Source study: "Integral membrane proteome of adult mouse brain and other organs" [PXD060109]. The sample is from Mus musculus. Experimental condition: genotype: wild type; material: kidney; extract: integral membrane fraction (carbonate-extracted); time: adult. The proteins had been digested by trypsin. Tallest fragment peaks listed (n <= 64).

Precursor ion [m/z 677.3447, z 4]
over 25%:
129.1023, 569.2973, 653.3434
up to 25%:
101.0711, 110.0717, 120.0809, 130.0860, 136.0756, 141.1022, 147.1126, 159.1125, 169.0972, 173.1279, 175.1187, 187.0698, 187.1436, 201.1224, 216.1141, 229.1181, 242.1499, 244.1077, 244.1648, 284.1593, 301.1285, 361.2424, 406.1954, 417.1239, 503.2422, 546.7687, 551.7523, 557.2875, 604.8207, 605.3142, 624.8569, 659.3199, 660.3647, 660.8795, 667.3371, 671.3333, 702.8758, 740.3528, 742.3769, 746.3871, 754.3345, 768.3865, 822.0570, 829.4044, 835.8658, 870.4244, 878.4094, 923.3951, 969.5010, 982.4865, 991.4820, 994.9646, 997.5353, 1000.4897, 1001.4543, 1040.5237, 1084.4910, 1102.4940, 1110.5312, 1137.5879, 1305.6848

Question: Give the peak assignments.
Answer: 569.2973 = y10++, 653.3434 = y12++, 129.1023 = y1-H2O+, 1137.5879 = y10+, 169.0972 = int(PA), 141.1022 = int(PA-CO), 1305.6848 = y12+, 147.1126 = y1+, 110.0717 = H immonium, 604.8207 = y11++, 742.3769 = y6+, 1102.4940 = b12+, 101.0711 = Q immonium, 702.8758 = y13++, 130.0860 = y1-NH3+, 1001.4543 = b11+, 671.3333 = b7+, 503.2422 = b5+, 969.5010 = y8+, 201.1224 = int(LS), 605.3142 = y5+, 740.3528 = b8-H2O+, 1084.4910 = b12-H2O+, 870.4244 = y7+, 829.4044 = b9+, 551.7523 = b12++, 361.2424 = y3+, 284.1593 = int(SVP), 1040.5237 = y9+, 406.1954 = b9-H2O++, 173.1279 = int(LS-CO), 746.3871 = y14++

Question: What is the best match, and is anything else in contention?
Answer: TKGDTPASAGDTLSVPAPAVQHEDTIK - near certain, 99%

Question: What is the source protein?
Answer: MICOS complex subunit MIC60 (Immt, E9PVS5), residues 131 to 157.

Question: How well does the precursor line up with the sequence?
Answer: Calc. m/z 677.3450, error -0.4 ppm.

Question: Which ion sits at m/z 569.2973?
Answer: Peak at m/z 569.2973, assigned y10++: the last 10 residues (PAVQHEDTIK), charge 2+.